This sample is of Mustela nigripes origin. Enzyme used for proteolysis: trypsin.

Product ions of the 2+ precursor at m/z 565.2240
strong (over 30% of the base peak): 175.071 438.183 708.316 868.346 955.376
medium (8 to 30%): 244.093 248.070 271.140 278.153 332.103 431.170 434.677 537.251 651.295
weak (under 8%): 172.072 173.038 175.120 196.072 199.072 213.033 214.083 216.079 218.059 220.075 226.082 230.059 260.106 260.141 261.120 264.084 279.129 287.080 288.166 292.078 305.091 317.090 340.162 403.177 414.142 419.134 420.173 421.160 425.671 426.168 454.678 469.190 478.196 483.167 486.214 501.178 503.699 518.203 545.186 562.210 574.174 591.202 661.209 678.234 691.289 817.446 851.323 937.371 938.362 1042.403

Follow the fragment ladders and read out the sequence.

With a charge of 2+, the precursor at m/z 565.2240 amounts to 1128.433 Da as a neutral molecule.

In the y series, reading runs from the C-terminus and begins at water plus a proton (19.018):
y2 278.153: +259.135 = perhaps K + M (order unknown)
y3 438.183: +160.030 = C(+57.02)
y4 537.251: +99.068 = V
y5 651.295: +114.044 = N
y6 708.316: +57.021 = G
y7 868.346: +160.030 = C(+57.02)
y8 955.376: +87.030 = S
y9 1042.403: +87.027 = S
Beyond the last y ion, up to the whole peptide (MH+): 87.04 = S

That gives SSSC(cam)GNVC(cam)[gap 259.135]; these steps do not settle the rest.

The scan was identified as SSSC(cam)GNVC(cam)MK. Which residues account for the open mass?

MK weighs 259.135, for the gap of 259.135.
Calculated mass 1128.436 Da; observed 1128.433 Da.

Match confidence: 99%
Explained peaks:
172.07 → internal GN
175.07 → b2
218.06 → internal C(cam)G
220.08 → internal SC(cam)-28
230.06 → internal SC(cam)-18
244.09 → b3-18
248.07 → internal SC(cam)
260.11 → internal VC(cam)
260.14 → y2-18
264.08 → internal C(cam)M-28
271.14 → internal GNV
278.15 → y2
287.08 → internal SC(cam)G-18
292.08 → internal C(cam)M
305.09 → internal SC(cam)G
332.10 → internal C(cam)GN
419.13 → internal SC(cam)GN
420.17 → y3-18
421.16 → y3-17
431.17 → internal C(cam)GNV
434.68 → y7^2
438.18 → y3
469.19 → y8-18^2
478.20 → y8^2
537.25 → y4
651.30 → y5
691.29 → y6-17
708.32 → y6
851.32 → y7-17
868.35 → y7
937.37 → y8-18
955.38 → y8
1042.40 → y9